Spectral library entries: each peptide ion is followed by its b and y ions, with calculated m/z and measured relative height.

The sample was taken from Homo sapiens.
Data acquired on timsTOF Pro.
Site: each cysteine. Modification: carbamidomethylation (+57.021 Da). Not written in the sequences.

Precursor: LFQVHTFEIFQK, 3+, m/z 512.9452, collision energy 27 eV
275.171 90 y2
422.240 75 y3
535.324 59 y4
574.809 84 y9^2
638.838 88 y10^2
664.366 100 y5
712.372 78 y11^2
726.393 75 b6
811.435 83 y6
912.483 34 y7
1002.504 36 b8
1049.542 58 y8

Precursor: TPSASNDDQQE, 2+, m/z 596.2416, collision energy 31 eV
357.177 90 b4
444.209 82 b5
558.252 67 b6
673.279 100 b7
788.306 76 b8
916.364 81 b9

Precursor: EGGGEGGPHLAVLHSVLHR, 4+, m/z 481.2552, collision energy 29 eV
425.262 46 y3
431.256 100 y7^2
516.309 60 y9^2
524.330 38 y4
611.362 91 y5
641.381 35 y11^2
748.421 47 y6
861.505 29 y7
891.396 48 b10
1031.611 40 y9

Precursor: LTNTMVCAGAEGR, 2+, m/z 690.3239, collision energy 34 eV
489.242 72 y5
560.279 100 y6
720.309 73 y7
819.378 75 y8
820.369 70 b7
950.418 80 y9
1051.466 80 y10
1165.509 98 y11

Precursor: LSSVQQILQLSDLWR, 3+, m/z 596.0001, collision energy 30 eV
387.224 32 b4
474.282 57 y3
515.282 38 b5
589.309 57 y4
643.341 35 b6
676.341 100 y5
756.425 49 b7
789.425 26 y6
917.484 72 y7
997.568 31 b9
1030.568 41 y8

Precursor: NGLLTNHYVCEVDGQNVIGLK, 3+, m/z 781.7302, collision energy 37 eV
285.156 79 b3
317.218 70 y3
586.320 67 y11^2
613.330 46 b6
643.414 30 y6
651.301 39 b11^2
666.335 100 y12^2
828.494 50 y8
850.888 51 b15^2
865.930 64 y15^2
913.453 23 b8
943.521 65 y9
973.475 74 y17^2
1012.521 53 b9
1030.017 70 y18^2
1042.589 62 y10
1115.070 40 y20^2
1171.632 36 y11
1301.594 74 b11
1331.662 43 y12

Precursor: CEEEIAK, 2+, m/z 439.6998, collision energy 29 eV
290.081 35 b2
331.234 64 y3
419.123 18 b3
460.277 47 y4
548.166 100 b4
589.319 42 y5
718.362 52 y6

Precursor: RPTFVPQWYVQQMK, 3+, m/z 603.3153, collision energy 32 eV
301.176 55 b5^2
502.277 88 b4
534.270 80 y4
588.303 44 b9^2
601.346 66 b5
633.339 37 y5
777.892 30 y12^2
796.402 100 y6
826.419 12 y13^2
826.457 40 b7
982.482 22 y7
1012.536 38 b8

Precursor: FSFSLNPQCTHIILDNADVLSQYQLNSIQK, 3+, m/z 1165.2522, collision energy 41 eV
469.208 30 b4
475.287 39 y4
582.292 19 b5
589.330 44 y5
604.817 33 y10^2
696.335 100 b6
773.380 28 b13^2
830.473 38 y7
993.536 65 y8
1143.565 61 b20^2
1187.081 18 b21^2
1399.711 43 y24^2
1535.806 12 y13
1545.752 22 b13
1606.844 38 y14